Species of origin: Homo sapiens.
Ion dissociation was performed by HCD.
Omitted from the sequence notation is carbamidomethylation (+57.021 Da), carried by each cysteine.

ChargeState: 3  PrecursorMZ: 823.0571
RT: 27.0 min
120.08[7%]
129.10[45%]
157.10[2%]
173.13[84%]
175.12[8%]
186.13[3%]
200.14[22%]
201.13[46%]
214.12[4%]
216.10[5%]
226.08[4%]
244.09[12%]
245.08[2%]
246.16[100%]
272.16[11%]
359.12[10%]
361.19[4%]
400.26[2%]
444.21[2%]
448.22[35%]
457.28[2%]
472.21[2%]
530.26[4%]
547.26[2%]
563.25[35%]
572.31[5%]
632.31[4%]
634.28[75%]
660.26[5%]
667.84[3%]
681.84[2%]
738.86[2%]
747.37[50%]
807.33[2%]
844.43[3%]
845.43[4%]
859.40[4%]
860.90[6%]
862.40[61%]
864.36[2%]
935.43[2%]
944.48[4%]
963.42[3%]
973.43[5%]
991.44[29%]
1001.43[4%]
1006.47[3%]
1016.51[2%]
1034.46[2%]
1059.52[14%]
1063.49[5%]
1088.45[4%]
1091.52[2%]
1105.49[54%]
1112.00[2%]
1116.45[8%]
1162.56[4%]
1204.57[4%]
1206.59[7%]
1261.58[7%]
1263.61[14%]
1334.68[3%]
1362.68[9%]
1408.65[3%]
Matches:
1. SLAKGDRSEDFGVNEDLADSDAR, very high
Modified residues: none
Precursor error: +9.6 ppm
Explained intensity: 93%
Backbone bonds with an ion: 19 of 22
Source protein: Annexin A1 (ANXA1, P04083)
Protein positions: 182-204
Precursor neutral mass: 2466.149 Da
Residues the ladder does not order: S1-L2, R7-E9
Interpreted peaks:
mz,ion
120.08,imm(F)
129.10,int. GV-CO
157.10,int. GV
173.13,a2
175.12,y1
186.13,int. KG
200.14,int. AK
201.13,b2
214.12,int. VN
216.10,y4-NH3++
226.08,int. NE-H2O
244.09,int. NE
245.08,int. ED
246.16,y2
272.16,b3
359.12,int. NED
361.19,y3
400.26,b4
448.22,y4
457.28,b5
472.21,int. NEDL
530.26,b10++
563.25,y5
572.31,b6
632.31,b12++
634.28,y6
681.84,b13++
738.86,b14++
747.37,y7
860.90,b16++
862.40,y8
944.48,b9
973.43,y9-H2O
991.44,y9
1034.46,y19++
1059.52,b10
1088.45,y10-NH3
1105.49,y10
1204.57,y11
1206.59,b11
1261.58,y12
1263.61,b12
1334.68,a13
1362.68,b13
1408.65,y13